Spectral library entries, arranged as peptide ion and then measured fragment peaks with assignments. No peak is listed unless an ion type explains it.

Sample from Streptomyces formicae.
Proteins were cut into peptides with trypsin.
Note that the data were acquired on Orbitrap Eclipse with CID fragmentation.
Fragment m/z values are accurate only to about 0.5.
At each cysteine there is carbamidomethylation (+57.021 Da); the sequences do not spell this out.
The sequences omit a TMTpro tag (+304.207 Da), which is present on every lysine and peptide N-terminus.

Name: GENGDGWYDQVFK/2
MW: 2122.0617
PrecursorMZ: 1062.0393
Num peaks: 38
451.3 19 y(1)+
491.3 4 b(2)+
598.4 30 y(2)+
605.3 6 b(3)+
662.4 4 b(4)+
697.6 10 y(3)+
760.4 4 b(5)-NH3+
777.4 77 b(5)+
778.3 7 b(5)+ iso1
807.5 8 y(4)-H2O+
808.5 17 y(4)-NH3+
825.5 43 y(4)+
826.4 4 y(4)+ iso1
834.3 3 b(6)+
940.6 15 y(5)+
992.5 10 a(7)+
1020.5 17 b(7)+
1021.3 2 b(7)+ iso1
1103.6 18 y(6)+
1104.6 4 y(6)+ iso1
1183.5 15 b(8)+
1280.5 4 b(9)-H2O+
1281.6 5 b(9)-NH3+
1289.7 6 y(7)+
1298.6 74 b(9)+
1346.7 100 y(8)+
1347.7 15 y(8)+ iso1
1426.6 21 b(10)+
1427.8 3 b(10)+ iso1
1443.7 3 y(9)-H2O+
1461.8 4 y(9)+
1508.8 4 b(11)-NH3+
1518.8 12 y(10)+
1525.7 41 b(11)+
1526.8 4 b(11)+ iso1
1632.8 8 y(11)+
1655.7 3 b(12)-NH3+
1672.8 31 b(12)+
Est. probability: 99%

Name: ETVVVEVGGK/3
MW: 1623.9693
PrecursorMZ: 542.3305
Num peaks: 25
332.7 4 y(4)++
388.3 3 y(5)-H2O++
397.2 2 y(5)++
416.7 11 b(5)++
451.3 10 y(1)+
452.3 2 y(1)+ iso1
481.3 38 b(6)++
507.4 6 a(2)+
508.3 40 y(2)+
509.3 6 y(2)+ iso1
530.9 100 b(7)++
547.3 2 y(3)-H2O+
548.4 3 y(3)-NH3+
559.5 60 b(8)++
565.4 53 y(3)+
566.4 6 y(3)+ iso1
587.8 13 b(9)++
664.5 5 y(4)+
665.4 1 y(4)+ iso1
733.4 6 b(4)+
734.4 2 b(4)+ iso1
832.6 5 b(5)+
833.4 2 b(5)+ iso1
961.6 8 b(6)+
962.5 3 b(6)+ iso1
Est. probability: 99%

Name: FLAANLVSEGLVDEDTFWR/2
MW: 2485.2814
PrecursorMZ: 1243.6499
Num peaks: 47
424.3 14 a(1)+
452.3 38 b(1)+
453.3 8 b(1)+ iso1
565.4 44 b(2)+
566.3 14 b(2)+ iso1
609.4 59 y(4)+
636.5 52 b(3)+
637.4 18 b(3)+ iso1
707.4 36 b(4)+
708.5 17 b(4)+ iso1
724.4 19 y(5)+
821.5 45 b(5)+
833.6 6 y(14)++
835.4 6 y(6)-H2O+
853.5 97 y(6)+
854.4 66 y(6)+ iso1
906.6 6 a(6)+
934.6 88 b(6)+
935.5 58 b(6)+ iso1
968.4 36 y(7)+
969.4 22 y(7)+ iso1
1005.7 8 a(7)+
1016.5 7 b(7)-NH3+
1033.7 100 b(7)+
1034.6 81 b(7)+ iso1
1067.5 28 y(8)+
1102.6 11 b(8)-H2O+
1120.7 15 b(8)+
1162.6 6 y(9)-H2O+
1180.5 13 y(9)+
1181.4 7 y(9)+ iso1
1220.7 17 y(10)-NH3+
1306.8 11 b(10)+
1349.7 7 y(11)-NH3+
1366.7 22 y(11)+
1419.8 23 b(11)+
1436.6 13 y(12)-NH3+
1453.8 67 y(12)+
1518.9 22 b(12)+
1552.7 40 y(13)+
1633.9 31 b(13)+
1665.8 13 y(14)+
1762.8 11 y(15)-NH3+
1779.9 14 y(15)+
1850.9 18 y(16)+
1877.9 19 b(15)+
1921.9 8 y(17)+
Est. probability: 99%

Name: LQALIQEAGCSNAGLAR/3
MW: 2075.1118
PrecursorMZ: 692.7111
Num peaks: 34
246.1 23 y(2)+
359.2 16 y(3)+
416.3 44 y(4)+
417.2 15 y(4)+ iso1
487.2 41 y(5)+
488.3 15 y(5)+ iso1
546.3 22 b(2)+
553.3 17 y(11)++
586.4 88 b(8)++
601.3 25 y(6)+
602.3 12 y(6)+ iso1
614.9 48 b(9)++
617.4 38 b(3)+ or y(12)++
674.3 10 y(13)++
688.4 23 y(7)+
730.5 76 b(4)+ or y(14)++
830.9 34 b(13)++
843.5 87 b(5)+
844.6 57 b(5)+ iso1
848.4 36 y(8)+
849.4 25 y(8)+ iso1
859.9 34 b(14)++
905.5 100 y(9)+
906.4 66 y(9)+ iso1
907.0 7 b(15)-H2O++
951.5 25 b(16)++
971.6 27 b(6)+
972.6 19 b(6)+ iso1
976.5 42 y(10)+
1100.6 9 b(7)+
1105.6 12 y(11)+
1171.6 8 b(8)+
1228.7 6 b(9)+
1233.6 6 y(12)+
Est. probability: 99%